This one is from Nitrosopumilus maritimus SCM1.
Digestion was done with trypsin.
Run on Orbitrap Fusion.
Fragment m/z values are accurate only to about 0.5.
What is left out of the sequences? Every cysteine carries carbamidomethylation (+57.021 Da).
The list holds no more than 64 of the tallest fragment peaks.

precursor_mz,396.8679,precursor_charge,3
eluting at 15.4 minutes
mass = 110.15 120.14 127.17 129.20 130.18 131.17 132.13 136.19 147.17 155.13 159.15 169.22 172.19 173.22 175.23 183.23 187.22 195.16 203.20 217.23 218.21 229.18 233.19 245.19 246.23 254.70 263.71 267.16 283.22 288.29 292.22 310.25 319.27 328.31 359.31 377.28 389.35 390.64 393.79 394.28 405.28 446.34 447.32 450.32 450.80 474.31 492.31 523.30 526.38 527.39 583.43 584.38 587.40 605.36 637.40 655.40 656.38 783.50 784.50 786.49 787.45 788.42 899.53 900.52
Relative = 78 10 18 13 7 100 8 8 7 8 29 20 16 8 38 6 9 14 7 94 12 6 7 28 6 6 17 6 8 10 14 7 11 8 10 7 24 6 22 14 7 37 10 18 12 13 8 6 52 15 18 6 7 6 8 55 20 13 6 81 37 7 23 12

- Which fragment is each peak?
  110.15 imm. H
131.17 a2
159.15 b2
175.23 y1
195.16 y3++
263.71 y4++
288.29 y2
319.27 y5-H2O++
328.31 y5++
389.35 y3
393.79 y6++
450.32 y7++
526.38 y4
527.39 y4 isotope
637.40 y5-H2O
655.40 y5
656.38 y5 isotope
786.49 y6
787.45 y6 isotope
899.53 y7
900.52 y7 isotope

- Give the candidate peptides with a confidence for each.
  SAMLMEHTLR
Chance of being right: 0.99
Alternative assignments: none close